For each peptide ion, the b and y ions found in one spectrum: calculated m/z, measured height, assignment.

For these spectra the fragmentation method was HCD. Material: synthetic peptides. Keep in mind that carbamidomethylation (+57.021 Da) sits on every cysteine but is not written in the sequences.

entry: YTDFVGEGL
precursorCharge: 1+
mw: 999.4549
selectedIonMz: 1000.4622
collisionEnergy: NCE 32
mzs: [132.102, 189.123, 265.118, 375.187, 380.145, 474.256, 527.214, 626.282, 683.304]
intensities: [3, 8, 22, 9, 100, 13, 33, 9, 5]
label: ["y1", "y2", "b2", "y4", "b3", "y5", "b4", "b5", "b6"]

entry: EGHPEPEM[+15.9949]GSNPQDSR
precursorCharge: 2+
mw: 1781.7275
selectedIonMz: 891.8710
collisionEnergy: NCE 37
mzs: [175.119, 262.151, 324.130, 377.178, 421.183, 504.214, 505.237, 550.226, 602.289, 617.262, 716.332, 730.310, 776.321, 803.364, 860.386, 1007.421, 1136.464, 1181.453, 1233.516, 1362.559, 1459.612]
intensities: [7, 81, 100, 6, 8, 8, 3, 22, 31, 17, 9, 7, 3, 6, 32, 8, 4, 2, 20, 3, 15]
label: ["y1", "y2", "b3", "y3", "b4", "y9++", "y4", "b5", "y5", "y11++", "y6", "y13++", "b7", "y7", "y8", "y9", "y10", "b11", "y11", "y12", "y13"]

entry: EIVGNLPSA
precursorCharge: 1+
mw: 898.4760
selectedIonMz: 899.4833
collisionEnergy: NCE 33
mzs: [177.087, 243.134, 274.140, 342.202, 387.224, 399.224, 513.267, 626.351, 657.357]
intensities: [5, 34, 100, 12, 18, 5, 42, 34, 4]
label: ["y2", "b2", "y3", "b3", "y4", "b4", "b5", "b6", "y7"]

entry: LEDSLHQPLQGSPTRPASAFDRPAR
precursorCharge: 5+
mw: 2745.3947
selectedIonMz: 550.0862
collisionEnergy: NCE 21
mzs: [243.134, 412.201, 517.269, 529.278, 571.964, 581.299, 642.010, 684.696]
intensities: [82, 27, 18, 45, 100, 9, 73, 9]
label: ["b2", "b7++", "b9++", "y15+++", "y16+++", "b10++", "y18+++", "y19+++"]

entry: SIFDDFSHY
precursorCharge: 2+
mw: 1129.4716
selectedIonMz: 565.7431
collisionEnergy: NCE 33
mzs: [182.081, 201.123, 319.140, 406.172, 465.685, 553.241, 668.267, 783.294, 930.363]
intensities: [27, 37, 53, 23, 3, 15, 27, 42, 100]
label: ["y1", "b2", "y2", "y3", "y7++", "y4", "y5", "y6", "y7"]

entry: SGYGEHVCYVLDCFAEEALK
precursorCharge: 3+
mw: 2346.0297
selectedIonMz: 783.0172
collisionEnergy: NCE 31
mzs: [145.061, 147.113, 260.197, 331.234, 404.216, 445.677, 460.277, 484.231, 527.208, 576.743, 589.319, 631.247, 633.285, 660.356, 690.798, 730.315, 807.425, 890.346, 927.432, 944.387, 967.455, 1020.464, 1053.409, 1082.482, 1101.995, 1152.478, 1195.566, 1265.562, 1294.635, 1380.589]
intensities: [7, 33, 17, 22, 2, 11, 25, 12, 20, 12, 38, 20, 4, 79, 3, 37, 68, 68, 4, 3, 53, 3, 100, 89, 3, 79, 63, 12, 5, 11]
label: ["b2", "y1", "y2", "y3", "y7++", "b8++", "y4", "y8++", "b9++", "b10++", "y5", "b6", "b11++", "y6", "b12++", "b7", "y7", "b8", "y15++", "b16++", "y8", "y17++", "b9", "y9", "y18++", "b10", "y10", "b11", "y11", "b12"]

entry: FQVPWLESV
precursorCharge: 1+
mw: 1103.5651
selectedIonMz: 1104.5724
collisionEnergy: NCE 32
mzs: [205.118, 276.134, 334.161, 375.203, 447.245, 633.324, 658.335, 730.377, 771.419, 829.445, 900.461]
intensities: [7, 61, 6, 14, 9, 8, 7, 100, 11, 14, 5]
label: ["y2", "b2", "y3", "b3", "y4", "y5", "b5", "y6", "b6", "y7", "b7"]

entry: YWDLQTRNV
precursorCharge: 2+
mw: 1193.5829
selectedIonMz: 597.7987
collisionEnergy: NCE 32
mzs: [232.129, 350.150, 388.230, 465.177, 489.278, 617.337, 730.421, 845.448, 963.468, 1031.527]
intensities: [1, 15, 4, 16, 16, 22, 34, 100, 1, 17]
label: ["y2", "b2", "y3", "b3", "y4", "y5", "y6", "y7", "b7", "y8"]

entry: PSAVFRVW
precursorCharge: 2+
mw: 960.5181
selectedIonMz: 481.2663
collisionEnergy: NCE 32
mzs: [185.092, 205.097, 256.129, 304.166, 329.687, 355.198, 460.267, 607.335, 658.367, 706.404, 777.441, 864.473]
intensities: [15, 7, 11, 2, 3, 2, 4, 27, 1, 22, 53, 100]
label: ["b2", "y1", "b3", "y2", "b6++", "b4", "y3", "y4", "b6", "y5", "y6", "y7"]